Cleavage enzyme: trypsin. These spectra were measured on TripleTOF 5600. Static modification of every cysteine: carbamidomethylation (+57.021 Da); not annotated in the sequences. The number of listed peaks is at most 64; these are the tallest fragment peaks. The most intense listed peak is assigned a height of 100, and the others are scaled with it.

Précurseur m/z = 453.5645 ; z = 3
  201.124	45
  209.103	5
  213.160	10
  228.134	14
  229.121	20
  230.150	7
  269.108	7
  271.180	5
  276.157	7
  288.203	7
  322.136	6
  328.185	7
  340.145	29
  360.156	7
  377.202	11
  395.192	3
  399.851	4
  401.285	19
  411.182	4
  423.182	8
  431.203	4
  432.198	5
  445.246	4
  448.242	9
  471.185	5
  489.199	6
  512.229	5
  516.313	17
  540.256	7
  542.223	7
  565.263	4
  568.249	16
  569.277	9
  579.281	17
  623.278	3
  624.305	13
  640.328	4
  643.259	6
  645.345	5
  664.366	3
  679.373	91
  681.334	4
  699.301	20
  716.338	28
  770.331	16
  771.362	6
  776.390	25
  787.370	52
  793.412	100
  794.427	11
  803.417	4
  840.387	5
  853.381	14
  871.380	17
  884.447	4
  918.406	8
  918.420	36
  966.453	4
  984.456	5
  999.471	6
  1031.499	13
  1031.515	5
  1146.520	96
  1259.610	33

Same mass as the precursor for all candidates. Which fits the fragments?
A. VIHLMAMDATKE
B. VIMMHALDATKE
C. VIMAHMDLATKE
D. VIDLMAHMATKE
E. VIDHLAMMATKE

It is D, VIDLMAHMATKE.

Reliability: 0.99
Peak labels:
m/z 213.160: b2
m/z 276.157: y2
m/z 328.185: b3
m/z 340.145: int(MAH)
m/z 360.156: int(DLM)
m/z 377.202: y3
m/z 411.182: int(AHMA)
m/z 448.242: y4
m/z 471.185: int(MAHM)
m/z 565.263: y10-NH3++
m/z 579.281: y5
m/z 699.301: y6-NH3
m/z 716.338: y6
m/z 787.370: y7
m/z 918.420: y8
m/z 1031.499: y9
m/z 1146.520: y10
m/z 1259.610: y11